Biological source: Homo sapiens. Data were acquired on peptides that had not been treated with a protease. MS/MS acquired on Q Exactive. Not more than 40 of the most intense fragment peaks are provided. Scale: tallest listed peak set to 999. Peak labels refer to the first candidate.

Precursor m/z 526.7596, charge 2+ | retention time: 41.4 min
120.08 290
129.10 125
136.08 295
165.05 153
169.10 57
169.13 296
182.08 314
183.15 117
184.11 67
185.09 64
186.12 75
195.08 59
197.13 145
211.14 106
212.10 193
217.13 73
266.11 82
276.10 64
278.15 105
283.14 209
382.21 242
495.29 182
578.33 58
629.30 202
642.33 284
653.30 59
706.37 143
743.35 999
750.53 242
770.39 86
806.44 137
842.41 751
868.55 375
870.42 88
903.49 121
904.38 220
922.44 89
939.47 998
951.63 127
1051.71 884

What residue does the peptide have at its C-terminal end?
Tyrosine, symbol Y.

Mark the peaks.
y1	182.08
immonium Y	136.08
b6	642.33
b4	382.21
b3	283.14
b2	212.10
b5	495.29
b7	770.39
b3-17	266.11
a2	184.11
y5-18	653.30
b2-17	195.08
b6-64	578.33

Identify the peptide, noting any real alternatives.
NPAVIM(+15.99)QTY
Probability correct: 99%
Another precursor seems to contribute: LPVNGFRSY (2+, m/z 526.78): b2 211.14, y5 629.30, y6 743.35, y7 842.41, y8 939.47